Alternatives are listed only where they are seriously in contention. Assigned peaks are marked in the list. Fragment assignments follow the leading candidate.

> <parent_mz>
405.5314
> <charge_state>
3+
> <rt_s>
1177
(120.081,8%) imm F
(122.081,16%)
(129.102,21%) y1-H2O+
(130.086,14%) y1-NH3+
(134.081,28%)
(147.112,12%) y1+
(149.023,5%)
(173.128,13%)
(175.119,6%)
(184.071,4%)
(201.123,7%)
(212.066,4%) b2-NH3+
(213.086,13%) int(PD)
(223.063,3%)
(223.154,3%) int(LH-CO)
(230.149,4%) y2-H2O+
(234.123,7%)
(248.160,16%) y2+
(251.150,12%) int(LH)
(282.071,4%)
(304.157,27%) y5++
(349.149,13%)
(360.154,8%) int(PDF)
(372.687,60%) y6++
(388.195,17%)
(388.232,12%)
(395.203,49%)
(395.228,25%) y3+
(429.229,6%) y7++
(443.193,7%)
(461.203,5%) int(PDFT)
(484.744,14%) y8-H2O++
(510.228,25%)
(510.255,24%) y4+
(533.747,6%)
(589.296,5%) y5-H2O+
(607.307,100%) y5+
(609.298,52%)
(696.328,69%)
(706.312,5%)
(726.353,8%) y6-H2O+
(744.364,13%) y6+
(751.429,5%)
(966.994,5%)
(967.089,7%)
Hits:
#1 NNELHPDFTK (99%)
PTMs: none | Calculated monoisotopic mass: 1213.5728 Da | Precursor error: -0.3 ppm | Bonds covered: 7 of 9 | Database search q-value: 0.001 | Protein: Uncharacterized protein (SS50377_18381, V6LMY1) | Residues: 167-176 | Species: Spironucleus salmonicida

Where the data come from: Organism(s): Spironucleus salmonicida. Recorded for this sample: extract: native anti-HA co-immunoprecipitation eluate. Protease used: trypsin. Spectra from Orbitrap Fusion Lumos.